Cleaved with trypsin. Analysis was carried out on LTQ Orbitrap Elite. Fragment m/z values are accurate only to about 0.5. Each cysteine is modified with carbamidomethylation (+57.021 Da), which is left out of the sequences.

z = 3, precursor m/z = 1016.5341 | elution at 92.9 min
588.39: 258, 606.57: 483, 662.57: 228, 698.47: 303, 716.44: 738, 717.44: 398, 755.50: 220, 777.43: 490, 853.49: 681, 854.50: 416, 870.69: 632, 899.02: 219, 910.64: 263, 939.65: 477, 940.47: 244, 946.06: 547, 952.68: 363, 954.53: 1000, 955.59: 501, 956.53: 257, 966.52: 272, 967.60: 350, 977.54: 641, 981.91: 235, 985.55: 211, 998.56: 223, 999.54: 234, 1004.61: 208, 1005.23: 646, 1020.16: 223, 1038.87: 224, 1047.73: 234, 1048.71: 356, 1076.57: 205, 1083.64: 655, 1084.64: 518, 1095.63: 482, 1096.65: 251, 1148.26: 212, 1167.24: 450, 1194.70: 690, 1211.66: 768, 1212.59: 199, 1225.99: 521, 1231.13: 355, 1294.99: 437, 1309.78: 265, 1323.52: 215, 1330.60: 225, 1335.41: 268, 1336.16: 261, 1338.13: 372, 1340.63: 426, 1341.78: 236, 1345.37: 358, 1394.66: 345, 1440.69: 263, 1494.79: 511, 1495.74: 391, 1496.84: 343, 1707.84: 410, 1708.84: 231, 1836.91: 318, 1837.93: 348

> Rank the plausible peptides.
AGLLAGDRLVEVNGENVEKETHQQVVSR
Confidence in the match: 99%

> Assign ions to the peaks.
y8 954.53, y10 1211.66, y6 716.44, b12 1194.70, y7 853.49, y9 1083.64, y15²⁺ 870.69, y21²⁺ 1225.99, y9 M+1 1084.64, b15 1494.79, y8 M+1 955.59, y10²⁺ 606.57, b11 1095.63, b24²⁺ 1294.99, y11 1340.63, b17 1707.84, y6 M+1 717.44, b15 M+1 1495.74, b18 M+1 1837.93, b18 1836.91, b10 966.52, b25-H2O²⁺ 1335.41, y5 588.39, b11 M+1 1096.65, y11 M+1 1341.78, b20²⁺ 1047.73, b17 M+1 1708.84, y10 M+1 1212.59

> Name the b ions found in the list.
b10, b11, b12, b15, b17, b18, b20 and b24.

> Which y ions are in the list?
y5, y6, y7, y8, y9, y10, y11, y15 and y21.

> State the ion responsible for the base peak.
The ion y8 accounts for m/z 954.53: the last 8 residues (THQQVVSR), charge 1+.